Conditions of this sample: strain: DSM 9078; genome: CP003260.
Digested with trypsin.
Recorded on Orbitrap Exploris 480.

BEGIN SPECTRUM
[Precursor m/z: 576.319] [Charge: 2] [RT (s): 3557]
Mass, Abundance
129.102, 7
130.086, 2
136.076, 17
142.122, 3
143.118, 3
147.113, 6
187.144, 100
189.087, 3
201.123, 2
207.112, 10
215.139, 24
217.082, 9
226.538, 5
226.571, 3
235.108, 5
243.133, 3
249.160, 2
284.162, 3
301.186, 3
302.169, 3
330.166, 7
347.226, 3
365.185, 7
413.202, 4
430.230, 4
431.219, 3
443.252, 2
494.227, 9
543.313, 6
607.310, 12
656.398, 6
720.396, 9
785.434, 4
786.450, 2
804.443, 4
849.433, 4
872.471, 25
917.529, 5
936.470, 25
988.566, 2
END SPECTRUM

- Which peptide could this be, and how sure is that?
  #1 YALDQTISIK (secure)

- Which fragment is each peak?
  129.102	y1-H2O
130.086	y1-NH3
136.076	imm. Y
147.113	y1
207.112	a2
235.108	b2
347.226	y3
804.443	y7
917.529	y8
988.566	y9
Apparently also in the isolation window: TLSEIIEM[Oxidation]AK, 2+, precursor 575.80. Ions: b2 215.139, b3 302.169, y3 365.185, y4 494.227, y5 607.310, y6 720.396, y7 849.433, y8 936.470